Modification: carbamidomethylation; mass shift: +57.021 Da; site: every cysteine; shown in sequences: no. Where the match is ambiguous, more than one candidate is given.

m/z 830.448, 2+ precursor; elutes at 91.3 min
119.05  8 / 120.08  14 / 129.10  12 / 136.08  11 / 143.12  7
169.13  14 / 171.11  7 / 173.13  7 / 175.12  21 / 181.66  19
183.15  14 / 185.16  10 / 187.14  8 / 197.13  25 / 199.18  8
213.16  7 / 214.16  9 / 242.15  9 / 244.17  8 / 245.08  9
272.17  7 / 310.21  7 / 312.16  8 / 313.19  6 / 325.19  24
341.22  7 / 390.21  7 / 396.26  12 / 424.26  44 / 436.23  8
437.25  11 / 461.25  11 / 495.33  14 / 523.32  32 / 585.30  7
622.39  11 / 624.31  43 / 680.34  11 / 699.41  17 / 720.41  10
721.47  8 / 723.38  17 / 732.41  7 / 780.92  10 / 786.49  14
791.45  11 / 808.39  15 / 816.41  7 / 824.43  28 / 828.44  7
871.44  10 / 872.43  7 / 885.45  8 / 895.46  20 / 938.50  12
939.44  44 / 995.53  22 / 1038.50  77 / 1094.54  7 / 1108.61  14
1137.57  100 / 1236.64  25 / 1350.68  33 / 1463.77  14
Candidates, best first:
  VPLNVVVMQQDYVR: secure, 99%
Modified residues: none
Chemical formula: C74H122N20O21S
Calculated mass: 1658.8814 Da
Protein match: 3-oxosteroid 1-dehydrogenase (kstD, P71864)
Location: 157-170
Protein's organism: Mycobacterium tuberculosis
Precursor neutral mass: 1658.881 Da
Order taken from the database: Y12-V13
Assignments:
119.05  8 (unknown) / 120.08  14 (unknown) / 129.10  12 (unknown) / 136.08  11 (imm. Y) / 143.12  7 (unknown)
169.13  14 (a2) / 171.11  7 (unknown) / 173.13  7 (unknown) / 175.12  21 (y1) / 181.66  19 (unknown)
183.15  14 (unknown) / 185.16  10 (unknown) / 187.14  8 (unknown) / 197.13  25 (b2) / 199.18  8 (unknown)
213.16  7 (unknown) / 214.16  9 (unknown) / 242.15  9 (unknown) / 244.17  8 (unknown) / 245.08  9 (unknown)
272.17  7 (unknown) / 310.21  7 (b3) / 312.16  8 (unknown) / 313.19  6 (unknown) / 325.19  24 (int PLN)
341.22  7 (unknown) / 390.21  7 (unknown) / 396.26  12 (a4) / 424.26  44 (b4) / 436.23  8 (unknown)
437.25  11 (y3) / 461.25  11 (unknown) / 495.33  14 (a5) / 523.32  32 (b5) / 585.30  7 (unknown)
622.39  11 (b6) / 624.31  43 (unknown) / 680.34  11 (y5) / 699.41  17 (unknown) / 720.41  10 (unknown)
721.47  8 (b7) / 723.38  17 (y12-H2O^2+) / 732.41  7 (unknown) / 780.92  10 (y13^2+) / 786.49  14 (unknown)
791.45  11 (unknown) / 808.39  15 (y6) / 816.41  7 (unknown) / 824.43  28 (unknown) / 828.44  7 (unknown)
871.44  10 (unknown) / 872.43  7 (unknown) / 885.45  8 (unknown) / 895.46  20 (unknown) / 938.50  12 (unknown)
939.44  44 (y7) / 995.53  22 (unknown) / 1038.50  77 (y8) / 1094.54  7 (unknown) / 1108.61  14 (b10)
1137.57  100 (y9) / 1236.64  25 (y10) / 1350.68  33 (y11) / 1463.77  14 (y12)
Likely also present: AVVALHEAFGLGGDEEATVYAGTGR/3 at m/z 830.75, with b2 171.11, b4 341.22, y4 390.21, y5 461.25, y6 624.31, b8 791.45, y8 824.43, y9 895.46, b9 938.50, b10 995.53

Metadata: In terms of species, the sample is from Mycobacterium tuberculosis H37Rv. Digested with trypsin. Recorded on Orbitrap Eclipse.